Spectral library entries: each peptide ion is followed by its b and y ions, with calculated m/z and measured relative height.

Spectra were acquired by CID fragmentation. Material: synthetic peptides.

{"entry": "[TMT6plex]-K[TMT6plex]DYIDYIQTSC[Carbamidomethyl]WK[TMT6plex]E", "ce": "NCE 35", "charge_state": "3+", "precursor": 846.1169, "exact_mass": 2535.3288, "x": [351.731, 426.218, 433.263, 489.805, 505.318, 547.318, 584.287, 587.428, 628.850, 640.829, 685.392, 691.398, 702.455, 722.361, 749.421, 779.874, 799.945, 851.428, 865.518, 923.477, 938.460, 978.602, 1016.516, 1039.508, 1093.629, 1167.567, 1256.693, 1280.651, 1369.777, 1443.714, 1497.835, 1558.741, 1834.888], "I": [28, 1, 7, 8, 17, 100, 2, 3, 49, 1, 73, 24, 6, 1, 56, 2, 27, 11, 2, 11, 42, 4, 9, 42, 9, 26, 7, 5, 13, 14, 3, 2, 2], "ann": ["b2(2+)", "y4(2+)", "b3(2+)", "b4(2+)", "y2", "b5(2+)", "y7(2+)", "b1", "b6(2+)", "y8(2+)", "b7(2+)", "y3", "b2", "y9(2+)", "b8(2+)", "y10(2+)", "b9(2+)", "y4", "b3", "b11(2+)", "y5", "b4", "b12(2+)", "y6", "b5", "y7", "b6", "y8", "b7", "y9", "b8", "y10", "y12"]}

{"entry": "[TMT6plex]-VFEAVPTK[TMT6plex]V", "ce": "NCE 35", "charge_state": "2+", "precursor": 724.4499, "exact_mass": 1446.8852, "x": [329.239, 475.344, 476.307, 576.392, 605.350, 665.910, 673.445, 676.387, 772.513, 775.455, 843.550, 972.593, 973.556, 1119.661], "I": [16, 4, 10, 2, 26, 29, 100, 39, 13, 61, 19, 10, 5, 28], "ann": ["b1", "y2", "b2", "y3", "b3", "b8(2+)", "y4", "b4", "y5", "b5", "y6", "y7", "b7", "y8"]}

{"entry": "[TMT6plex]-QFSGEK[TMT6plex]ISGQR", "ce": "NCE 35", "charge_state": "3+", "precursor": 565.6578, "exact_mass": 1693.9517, "x": [175.119, 358.229, 360.199, 447.231, 459.290, 505.297, 523.811, 552.322, 568.329, 592.329, 595.838, 624.871, 649.351, 668.387, 669.372, 696.898, 760.927, 778.393, 917.573], "I": [10, 32, 7, 13, 45, 13, 7, 17, 23, 10, 33, 53, 5, 57, 100, 35, 95, 27, 3], "ann": ["y1", "b1", "y3", "y4", "y6(2+)", "b2", "y7(2+)", "y8(2+)", "b6(2+)", "b3", "y9(2+)", "b7(2+)", "b4", "b8(2+)", "y10(2+)", "b9(2+)", "b10(2+)", "b5", "y6"]}

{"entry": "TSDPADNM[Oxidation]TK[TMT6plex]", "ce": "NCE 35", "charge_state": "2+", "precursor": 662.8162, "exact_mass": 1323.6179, "x": [376.276, 401.167, 472.204, 477.323, 511.263, 568.776, 587.231, 612.292, 624.359, 701.274, 738.402, 848.309, 853.429, 924.466, 949.357, 1021.519], "I": [8, 1, 4, 9, 100, 34, 7, 1, 6, 3, 12, 3, 7, 1, 2, 3], "ann": ["y1", "b4", "b5", "y2", "y7(2+)", "y8(2+)", "b6", "y9(2+)", "y3", "b7", "y4", "b8", "y5", "y6", "b9", "y7"]}

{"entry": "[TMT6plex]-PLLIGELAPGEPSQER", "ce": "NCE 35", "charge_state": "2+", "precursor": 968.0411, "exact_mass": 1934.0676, "x": [440.307, 553.391, 616.305, 666.475, 723.497, 745.348, 802.369, 852.539, 899.422, 965.623, 970.459, 1036.660, 1083.543, 1133.713, 1190.735, 1212.585, 1269.607, 1319.777, 1382.691, 1495.775, 1608.859, 1760.963], "I": [34, 62, 57, 41, 16, 2, 6, 62, 79, 10, 21, 100, 31, 1, 2, 11, 76, 24, 41, 15, 3, 5], "ann": ["b2", "b3", "y5", "b4", "b5", "y6", "y7", "b6", "y8", "b7", "y9", "b8", "y10", "b9", "b10", "y11", "y12", "b11", "y13", "y14", "y15", "b15"]}

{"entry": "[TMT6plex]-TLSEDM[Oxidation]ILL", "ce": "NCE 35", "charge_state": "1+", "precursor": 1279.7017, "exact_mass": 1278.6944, "x": [444.302, 531.334, 660.377, 775.404, 922.439, 1035.523, 1148.607], "I": [5, 5, 12, 77, 30, 69, 100], "ann": ["b2", "b3", "b4", "b5", "b6", "b7", "b8"]}

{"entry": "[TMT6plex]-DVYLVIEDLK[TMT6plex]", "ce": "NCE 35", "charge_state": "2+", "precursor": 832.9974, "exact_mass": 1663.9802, "x": [345.197, 376.276, 444.266, 489.360, 604.387, 607.329, 720.413, 733.429, 819.481, 846.513, 932.565, 945.582, 1058.666, 1061.608, 1176.635, 1221.729, 1289.719, 1320.798], "I": [20, 14, 19, 100, 26, 27, 49, 26, 43, 38, 22, 32, 16, 17, 61, 21, 8, 12], "ann": ["b1", "y1", "b2", "y2", "y3", "b3", "b4", "y4", "b5", "y5", "b6", "y6", "y7", "b7", "b8", "y8", "b9", "y9"]}